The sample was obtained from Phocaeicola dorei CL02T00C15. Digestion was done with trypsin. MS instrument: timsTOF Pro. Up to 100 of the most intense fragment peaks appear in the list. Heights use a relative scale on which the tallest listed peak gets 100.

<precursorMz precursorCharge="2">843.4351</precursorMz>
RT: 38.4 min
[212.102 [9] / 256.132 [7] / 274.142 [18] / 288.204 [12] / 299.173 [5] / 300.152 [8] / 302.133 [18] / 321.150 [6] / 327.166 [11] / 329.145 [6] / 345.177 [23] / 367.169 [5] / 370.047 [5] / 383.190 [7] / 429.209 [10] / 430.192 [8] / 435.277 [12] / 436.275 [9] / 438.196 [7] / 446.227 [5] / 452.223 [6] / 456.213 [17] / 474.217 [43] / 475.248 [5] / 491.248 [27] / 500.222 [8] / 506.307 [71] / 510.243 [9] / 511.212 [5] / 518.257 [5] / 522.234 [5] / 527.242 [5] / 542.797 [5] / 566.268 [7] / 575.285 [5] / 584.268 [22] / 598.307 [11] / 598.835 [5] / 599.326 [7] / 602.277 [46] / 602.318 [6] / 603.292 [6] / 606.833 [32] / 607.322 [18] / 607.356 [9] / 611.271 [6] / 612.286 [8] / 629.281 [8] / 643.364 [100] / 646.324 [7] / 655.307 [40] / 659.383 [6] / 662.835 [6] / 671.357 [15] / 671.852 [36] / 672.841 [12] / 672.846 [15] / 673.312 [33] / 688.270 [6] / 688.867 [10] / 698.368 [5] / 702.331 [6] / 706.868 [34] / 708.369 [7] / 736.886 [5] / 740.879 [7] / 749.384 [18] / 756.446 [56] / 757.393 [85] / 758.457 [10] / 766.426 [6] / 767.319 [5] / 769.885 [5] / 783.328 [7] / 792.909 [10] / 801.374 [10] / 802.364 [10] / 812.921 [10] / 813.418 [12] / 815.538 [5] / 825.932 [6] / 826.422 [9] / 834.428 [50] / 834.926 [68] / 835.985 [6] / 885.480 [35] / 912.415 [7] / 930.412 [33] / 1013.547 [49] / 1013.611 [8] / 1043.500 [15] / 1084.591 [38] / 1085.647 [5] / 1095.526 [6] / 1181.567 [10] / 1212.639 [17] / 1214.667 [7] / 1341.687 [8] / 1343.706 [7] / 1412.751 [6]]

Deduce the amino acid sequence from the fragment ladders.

The precursor ion at m/z 843.4351 carries charge 2+, so its neutral mass is 1684.856 Da.

We read the y series from the C-terminus, starting from water plus a proton (19.018):
y2 288.204: +269.186 = perhaps L/I + R (order unknown)
y3 435.277: +147.073 = F
y4 506.307: +71.030 = A
y5 643.364: +137.057 = H
y6 756.446: +113.082 = L/I
y7 885.480: +129.034 = E
y8 1013.547: +128.067 = Q
y9 1084.591: +71.044 = A
y10 1212.639: +128.048 = Q
y11 1341.687: +129.048 = E
Delta (MH+ - last y): 344.18 = an open gap

The b ions, taken from the N-terminus, build up from a proton (1.007):
b ion 274.142: +273.135 = an open gap
b ion 345.177: +71.035 = A
b ion 474.217: +129.040 = E
b ion 602.277: +128.060 = Q
b ion 673.312: +71.035 = A
b ion 801.374: +128.062 = Q
b ion 930.412: +129.038 = E
b ion 1043.500: +113.088 = L/I

Combined: [273.135 Da]AEQAQELHAF[269.186 Da]. These steps give only the mass of each gap. Each L may be isoleucine.

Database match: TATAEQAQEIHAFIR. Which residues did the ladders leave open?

273.135 = TAT (calculated 273.132)
269.186 = IR (calculated 269.185)
Peptide mass: 1684.853 Da (calculated).

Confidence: 0.99
Fragment matches: 256.132: b3-H2O | 274.142: b3 | 288.204: y2 | 302.133: int(TAE) | 327.166: b4-H2O | 329.145: int(AEQ) | 345.177: b4 | 430.192: int(TAEQ) | 435.277: y3 | 446.227: a5 | 456.213: b5-H2O | 474.217: b5 | 506.307: y4 | 542.797: y9^2+ | 584.268: b6-H2O | 598.307: y10-NH3^2+ | 602.277: b6 | 606.833: y10^2+ | 643.364: y5 | 655.307: b7-H2O | 662.835: y11-NH3^2+ | 671.357: y11^2+ | 673.312: b7 | 706.868: y12^2+ | 756.446: y6 | 757.393: y13^2+ | 792.909: y14^2+ | 801.374: b8 | 834.428: precursor-H2O^2+ | 834.926: precursor-NH3^2+ | 885.480: y7 | 912.415: b9-H2O | 930.412: b9 | 1013.547: y8 | 1043.500: b10 | 1084.591: y9 | 1212.639: y10 | 1341.687: y11 | 1412.751: y12